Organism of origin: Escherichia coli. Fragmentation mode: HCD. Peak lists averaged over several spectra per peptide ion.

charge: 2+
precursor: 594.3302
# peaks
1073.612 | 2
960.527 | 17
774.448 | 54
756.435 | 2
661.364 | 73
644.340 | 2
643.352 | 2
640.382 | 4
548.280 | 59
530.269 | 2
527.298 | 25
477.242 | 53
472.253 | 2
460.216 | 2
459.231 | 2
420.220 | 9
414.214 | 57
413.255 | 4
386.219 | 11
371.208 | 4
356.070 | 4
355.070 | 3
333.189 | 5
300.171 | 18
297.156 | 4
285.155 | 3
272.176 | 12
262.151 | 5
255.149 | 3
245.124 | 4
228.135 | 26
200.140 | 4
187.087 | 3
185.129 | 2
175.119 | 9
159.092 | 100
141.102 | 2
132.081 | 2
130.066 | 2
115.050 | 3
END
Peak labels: y1 +R 175.119; y2 +S 262.151; y3 +A 333.189; y4 +S 420.220; y5 +G 477.242; y6 +A 548.280; y7 +L 661.364; y8 +L 774.448; y9 +W 960.527; y10 +L 1073.612; b1 +[+43.0058]-A 115.050; b2 +L 228.135; b3 +W 414.214; b4 +L 527.298; b5 +L 640.382; y2-NH3 245.124; y5-H2O 459.231; y5-NH3 460.216; y6-H2O 530.269; y7-H2O 643.352; y7-NH3 644.340; y8-H2O 756.435; y9-NH3++ 472.253; a2 200.140; a3 386.219; int LA 185.129; int LW-CO 272.176; int LW 300.171; int LWL 413.255; immonium W 159.092
Assignment: [+43.0058]-ALWLLAGSASR
Probability correct: 99%
PTMs: carbamylation on the N-terminus
Chemical formula: C53H86N16O15
Monoisotopic mass: 1186.6459 Da
Bonds covered: 10 of 10
Protein's organism: Escherichia coli